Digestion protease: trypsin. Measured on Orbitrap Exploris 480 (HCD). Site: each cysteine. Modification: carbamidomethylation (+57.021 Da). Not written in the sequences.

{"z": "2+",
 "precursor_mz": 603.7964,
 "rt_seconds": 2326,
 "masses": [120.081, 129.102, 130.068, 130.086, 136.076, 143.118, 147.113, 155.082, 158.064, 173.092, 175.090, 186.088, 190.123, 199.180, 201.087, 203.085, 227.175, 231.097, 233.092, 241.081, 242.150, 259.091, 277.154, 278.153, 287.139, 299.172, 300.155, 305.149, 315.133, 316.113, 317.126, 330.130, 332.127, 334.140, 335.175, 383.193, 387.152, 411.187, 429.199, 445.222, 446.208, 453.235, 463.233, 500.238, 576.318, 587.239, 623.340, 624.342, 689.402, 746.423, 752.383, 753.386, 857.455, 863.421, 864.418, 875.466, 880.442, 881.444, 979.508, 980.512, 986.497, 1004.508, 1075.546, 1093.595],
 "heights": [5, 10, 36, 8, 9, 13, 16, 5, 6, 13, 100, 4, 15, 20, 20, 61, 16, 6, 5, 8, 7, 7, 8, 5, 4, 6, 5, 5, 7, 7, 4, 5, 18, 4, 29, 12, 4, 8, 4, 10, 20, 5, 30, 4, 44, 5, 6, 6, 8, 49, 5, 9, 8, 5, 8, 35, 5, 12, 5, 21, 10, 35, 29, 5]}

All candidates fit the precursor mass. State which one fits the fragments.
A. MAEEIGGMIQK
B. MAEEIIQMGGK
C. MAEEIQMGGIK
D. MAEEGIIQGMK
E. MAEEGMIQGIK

Option D, MAEEGIIQGMK. b and y ions matched in the spectrum: 8 for A, 7 for B, 7 for C, 12 for D and 8 for E.

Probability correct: 99%
Assignments: 129.102 -> y1-18, 130.086 -> y1-17, 147.113 -> y1, 173.092 -> int(AE-28), 175.090 -> a2, 186.088 -> int(QG), 199.180 -> int(II-28), 201.087 -> int(AE), 203.085 -> b2, 227.175 -> int(II), 231.097 -> int(EE-28), 241.081 -> int(EE-18), 242.150 -> int(IQ), 259.091 -> int(EE), 278.153 -> y2, 299.172 -> int(IQG), 300.155 -> int(EGI), 316.113 -> int(EEG), 317.126 -> int(QGM), 330.130 -> int(AEE), 332.127 -> b3, 335.175 -> y3, 387.152 -> int(AEEG), 429.199 -> int(EEGI), 445.222 -> y4-18, 446.208 -> y4-17, 463.233 -> y4, 576.318 -> y5, 689.402 -> y6, 746.423 -> y7, 857.455 -> y8-18, 875.466 -> y8, 986.497 -> y9-18, 1004.508 -> y9, 1075.546 -> y10